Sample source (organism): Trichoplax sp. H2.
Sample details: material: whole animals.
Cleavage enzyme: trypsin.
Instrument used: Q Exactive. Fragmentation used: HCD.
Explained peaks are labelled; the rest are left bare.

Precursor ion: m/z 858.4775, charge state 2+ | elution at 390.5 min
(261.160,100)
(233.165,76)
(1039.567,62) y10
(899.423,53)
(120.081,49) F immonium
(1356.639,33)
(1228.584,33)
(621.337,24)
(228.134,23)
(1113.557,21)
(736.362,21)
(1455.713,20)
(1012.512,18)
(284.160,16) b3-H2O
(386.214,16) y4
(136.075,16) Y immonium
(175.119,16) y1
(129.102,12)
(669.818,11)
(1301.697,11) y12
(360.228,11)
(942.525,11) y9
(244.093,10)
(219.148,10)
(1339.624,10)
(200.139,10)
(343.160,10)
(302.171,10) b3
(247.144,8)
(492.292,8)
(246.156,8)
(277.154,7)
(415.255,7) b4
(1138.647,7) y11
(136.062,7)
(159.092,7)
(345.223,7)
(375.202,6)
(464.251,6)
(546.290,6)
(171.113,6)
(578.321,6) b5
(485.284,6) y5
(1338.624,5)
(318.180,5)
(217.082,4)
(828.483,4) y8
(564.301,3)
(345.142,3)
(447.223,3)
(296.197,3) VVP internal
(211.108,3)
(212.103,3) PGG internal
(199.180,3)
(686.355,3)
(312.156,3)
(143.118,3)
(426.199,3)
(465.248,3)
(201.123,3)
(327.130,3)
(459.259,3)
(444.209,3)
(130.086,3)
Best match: TSLIYVPNPFVVPGGR
ID confidence: 0.99
PTMs: none | Precursor mass error: -0.1 ppm | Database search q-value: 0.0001 | Protein match: Trehalase (TRIADDRAFT_64009, B3RZE8) | Measured neutral mass: 1714.940 Da | Order not shown by the fragments: T1-L3, P9-V11, P13-G15